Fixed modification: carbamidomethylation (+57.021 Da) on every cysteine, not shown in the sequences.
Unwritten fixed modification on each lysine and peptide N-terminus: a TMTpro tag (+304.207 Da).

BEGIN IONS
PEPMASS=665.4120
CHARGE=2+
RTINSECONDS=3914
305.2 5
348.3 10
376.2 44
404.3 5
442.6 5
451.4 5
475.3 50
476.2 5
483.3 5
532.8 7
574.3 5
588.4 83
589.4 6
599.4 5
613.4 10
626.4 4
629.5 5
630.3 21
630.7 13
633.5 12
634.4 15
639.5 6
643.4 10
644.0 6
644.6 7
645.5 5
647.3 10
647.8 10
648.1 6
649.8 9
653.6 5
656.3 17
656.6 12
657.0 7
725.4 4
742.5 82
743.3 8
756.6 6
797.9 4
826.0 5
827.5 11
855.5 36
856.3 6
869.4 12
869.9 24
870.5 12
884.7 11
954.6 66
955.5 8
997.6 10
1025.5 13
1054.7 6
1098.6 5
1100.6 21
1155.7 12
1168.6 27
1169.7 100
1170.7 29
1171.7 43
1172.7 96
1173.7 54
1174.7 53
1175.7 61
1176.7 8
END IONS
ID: AVIPAAGLGTR
Match confidence: very high, 99%
Mods: only the fixed ones
Theoretical neutral mass: 1328.8101 Da
Precursor mass error: -0.5 ppm
Matched intensity: 38%
Backbone bonds with an ion: 9 of 10
Order not fixed by the main ion series: P4-A5
Peaks accounted for:
574.3 → y6+
742.5 → y8+
855.5 → y9+
954.6 → y10+
376.2 → b1+
475.3 → b2+
588.4 → b3+
756.6 → b5+
827.5 → b6+
884.7 → b7+
997.6 → b8+
1054.7 → b9+
1155.7 → b10+
725.4 → y8-NH3+
348.3 → a1+
656.3 → p-H2O++
476.2 → b2+ iso1
589.4 → b3+ iso1
743.3 → y8+ iso1
856.3 → y9+ iso1
955.5 → y10+ iso1

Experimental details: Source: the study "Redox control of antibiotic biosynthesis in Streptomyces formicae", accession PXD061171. Derived from Streptomyces formicae. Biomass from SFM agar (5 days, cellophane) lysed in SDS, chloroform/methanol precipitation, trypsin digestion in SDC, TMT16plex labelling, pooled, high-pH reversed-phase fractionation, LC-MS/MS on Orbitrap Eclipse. Conditions of this sample: material: whole-cell biomass; medium: SFM agar; time: 5 days growth. Cleavage enzyme: trypsin. Instrument and fragmentation method: Orbitrap Eclipse, CID. Fragments were measured at unit resolution, so match them within 0.5 m/z.